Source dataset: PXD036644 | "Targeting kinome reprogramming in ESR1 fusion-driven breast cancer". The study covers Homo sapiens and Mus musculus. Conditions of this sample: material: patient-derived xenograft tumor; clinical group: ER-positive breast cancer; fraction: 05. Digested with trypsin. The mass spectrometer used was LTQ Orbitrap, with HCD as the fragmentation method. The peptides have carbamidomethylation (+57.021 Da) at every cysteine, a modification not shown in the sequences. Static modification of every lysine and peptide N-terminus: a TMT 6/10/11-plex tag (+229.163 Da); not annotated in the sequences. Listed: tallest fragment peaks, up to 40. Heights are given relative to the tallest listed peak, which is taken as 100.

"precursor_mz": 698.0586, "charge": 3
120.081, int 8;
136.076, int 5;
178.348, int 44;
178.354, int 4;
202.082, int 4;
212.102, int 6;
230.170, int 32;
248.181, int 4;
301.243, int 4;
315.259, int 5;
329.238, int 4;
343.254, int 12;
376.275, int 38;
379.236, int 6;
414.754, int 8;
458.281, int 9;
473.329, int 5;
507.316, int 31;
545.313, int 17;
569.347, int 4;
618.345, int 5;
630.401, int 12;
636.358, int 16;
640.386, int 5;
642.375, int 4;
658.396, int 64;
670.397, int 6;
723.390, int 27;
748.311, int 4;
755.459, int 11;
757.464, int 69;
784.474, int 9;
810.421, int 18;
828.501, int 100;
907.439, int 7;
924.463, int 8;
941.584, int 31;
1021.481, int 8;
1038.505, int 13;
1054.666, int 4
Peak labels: 376.275 -> y1; 507.316 -> y2; 636.358 -> y3; 723.390 -> y4; 810.421 -> y5; 924.463 -> y6; 1038.505 -> y7; 329.238 -> b1; 458.281 -> b2; 545.313 -> b3; 658.396 -> b4; 757.464 -> b5; 828.501 -> b6; 941.584 -> b7; 1054.666 -> b8; 618.345 -> y3-H2O; 907.439 -> y6-NH3; 1021.481 -> y7-NH3; 640.386 -> b4-H2O; 301.243 -> a1; 630.401 -> a4; 202.082 -> int(NS); 230.170 -> intact tag
Possible sequences:
  VESLVALLNNSSEMK 99%
Calculated mass: 2091.1651 Da
Mass error: -5.3 ppm
Intensity explained: 78%
Bonds covered: 14 of 14
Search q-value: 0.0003
Observed mass: 2091.154 Da
Order taken from the database: none